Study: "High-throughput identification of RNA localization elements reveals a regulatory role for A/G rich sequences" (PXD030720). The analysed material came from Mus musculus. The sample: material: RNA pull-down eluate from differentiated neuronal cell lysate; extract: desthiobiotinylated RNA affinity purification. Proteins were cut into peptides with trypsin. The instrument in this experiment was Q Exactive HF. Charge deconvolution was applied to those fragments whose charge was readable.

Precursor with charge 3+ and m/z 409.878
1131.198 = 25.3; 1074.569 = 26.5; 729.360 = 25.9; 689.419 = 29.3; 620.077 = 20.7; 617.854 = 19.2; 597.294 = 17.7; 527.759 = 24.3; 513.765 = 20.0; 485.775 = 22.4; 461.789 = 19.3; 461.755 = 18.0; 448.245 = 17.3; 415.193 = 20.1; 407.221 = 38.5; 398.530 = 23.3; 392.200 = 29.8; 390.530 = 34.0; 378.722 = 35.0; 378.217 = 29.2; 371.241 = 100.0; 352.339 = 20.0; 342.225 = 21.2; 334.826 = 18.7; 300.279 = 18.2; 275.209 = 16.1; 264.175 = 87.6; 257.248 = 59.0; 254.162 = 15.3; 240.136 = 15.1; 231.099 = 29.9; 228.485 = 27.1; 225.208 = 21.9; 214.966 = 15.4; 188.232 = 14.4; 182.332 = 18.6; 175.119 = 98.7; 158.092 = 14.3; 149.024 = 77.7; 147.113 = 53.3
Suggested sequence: REEGNDRPVR, probability 90%
Mods: none
Matched intensity: 29%
Bond coverage: 4 of 9
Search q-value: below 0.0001
From protein: Protein PRRC2C (Prrc2c, Q3TLH4)
Measured neutral mass: 1226.612 Da
Fragment annotation:
y1-NH3 158.09
y1 175.12
y4^2+ 264.18
y3 371.24
y7^2+ 407.22
b3 415.19